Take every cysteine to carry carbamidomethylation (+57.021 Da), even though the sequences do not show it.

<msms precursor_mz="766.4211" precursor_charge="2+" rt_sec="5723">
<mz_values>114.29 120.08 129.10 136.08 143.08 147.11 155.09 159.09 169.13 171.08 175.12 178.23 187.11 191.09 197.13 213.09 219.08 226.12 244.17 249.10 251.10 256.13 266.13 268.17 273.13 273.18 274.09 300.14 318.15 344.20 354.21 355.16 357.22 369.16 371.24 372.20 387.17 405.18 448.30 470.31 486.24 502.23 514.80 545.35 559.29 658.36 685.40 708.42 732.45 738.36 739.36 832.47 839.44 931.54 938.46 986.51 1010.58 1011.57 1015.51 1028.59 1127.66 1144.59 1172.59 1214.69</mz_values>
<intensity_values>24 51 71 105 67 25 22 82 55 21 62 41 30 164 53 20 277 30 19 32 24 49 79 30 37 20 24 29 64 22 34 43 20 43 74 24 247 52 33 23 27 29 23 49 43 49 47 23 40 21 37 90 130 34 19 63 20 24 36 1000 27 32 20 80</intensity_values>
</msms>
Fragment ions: 175.12 (y1 +R), 371.24 (y3 +PV), 470.31 (y4 +V), 685.40 (y6 +SQ), 832.47 (y7 +F), 931.54 (y8 +V), 1028.59 (y9 +P), 514.80 (y9++), 1127.66 (y10 +V), 1214.69 (y11 +S), 219.08 (b2 +SM), 318.15 (b3 +V), 405.18 (b4 +S), 354.21 (y3-NH3), 1010.58 (y9-H2O), 1011.57 (y9-NH3), 300.14 (b3-H2O), 387.17 (b4-H2O), 486.24 (b5-H2O), 191.09 (a2), 169.13 (internal VP-CO), 187.11 (internal VS), 197.13 (internal VP), 344.20 (internal PVF), 559.29 (internal PVFSQ), 658.36 (internal PVFSQV), 120.08 (imm F)
Ranked matches:
* SMVSVPVFSQVPVR, probability 99%
Modified residues: none; Intensity explained: 65%; Backbone bonds with an ion: 10 of 13; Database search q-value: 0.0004; Protein match: Interleukin-17B (IL17B, Q9UHF5); Position in protein: 137-150; Measured neutral mass: 1530.828 Da

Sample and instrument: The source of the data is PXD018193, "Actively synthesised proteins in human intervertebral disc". Sample source (organism): Homo sapiens. Experimental condition: material: nucleus pulposus; clinical group: adolescent idiopathic scoliosis (young, non-degenerated); treatment: ex vivo explant culture with heavy arginine and lysine in hypoxia (1% oxygen); time: 7 days; medium: arginine- and lysine-free alpha-MEM with 10% dialysed FBS, Arg6 and Lys4. The protease used was trypsin. Instrument and fragmentation method: Orbitrap Fusion Lumos, HCD.